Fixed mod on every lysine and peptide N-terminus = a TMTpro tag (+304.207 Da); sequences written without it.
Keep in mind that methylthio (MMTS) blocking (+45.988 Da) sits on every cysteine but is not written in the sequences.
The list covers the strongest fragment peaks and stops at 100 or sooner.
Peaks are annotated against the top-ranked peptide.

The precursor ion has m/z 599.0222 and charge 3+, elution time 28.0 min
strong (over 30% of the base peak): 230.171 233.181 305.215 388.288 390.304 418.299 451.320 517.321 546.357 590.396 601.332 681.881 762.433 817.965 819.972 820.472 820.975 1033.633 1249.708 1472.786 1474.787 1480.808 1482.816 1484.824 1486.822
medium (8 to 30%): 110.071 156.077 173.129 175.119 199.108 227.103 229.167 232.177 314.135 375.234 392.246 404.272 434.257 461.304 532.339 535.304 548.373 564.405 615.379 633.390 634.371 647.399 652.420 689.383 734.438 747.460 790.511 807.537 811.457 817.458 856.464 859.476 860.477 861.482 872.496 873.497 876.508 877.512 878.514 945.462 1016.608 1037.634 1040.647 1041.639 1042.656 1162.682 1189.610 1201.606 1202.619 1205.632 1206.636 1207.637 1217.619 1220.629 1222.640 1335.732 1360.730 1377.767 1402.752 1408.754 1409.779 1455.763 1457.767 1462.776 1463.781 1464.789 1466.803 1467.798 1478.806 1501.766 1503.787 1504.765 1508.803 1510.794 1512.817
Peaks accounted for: 451.320 -> y1 +K, 807.537 -> y4 +SIR, 404.272 -> y4++, 1033.633 -> y6 +PE, 517.321 -> y6++, 1162.682 -> y7 +E, 1249.708 -> y8 +S, 1377.767 -> y9 +Q, 689.383 -> y9++, 418.299 -> b1 +L, 546.357 -> b2 +Q, 633.390 -> b3 +S, 762.433 -> b4 +E, 590.396 -> y2-NH3, 790.511 -> y4-NH3, 1016.608 -> y6-NH3, 1360.730 -> y9-NH3, 615.379 -> b3-H2O, 390.304 -> a1, 734.438 -> a4, 314.135 -> internal-SEP, 305.215 -> whole tag
Interpretation: LQSEPESIRK
Conf.: 0.99
Other candidates: none
Modifications: only the fixed ones | Monoisotopic mass: 1794.0496 Da | Error: -2.7 ppm | Share of listed intensity explained: 30% | Species: Homo sapiens | Neutral mass: 1794.045 Da | Stretches of unproven order: P5-E6, S7-R9

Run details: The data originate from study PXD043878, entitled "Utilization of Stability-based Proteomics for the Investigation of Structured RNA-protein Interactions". Taxon: Homo sapiens. Conditions of this sample: strain: LNCaP; material: nuclear lysate. Digestion protease: trypsin. Precursors were fragmented using HCD; instrument: Orbitrap Exploris 480.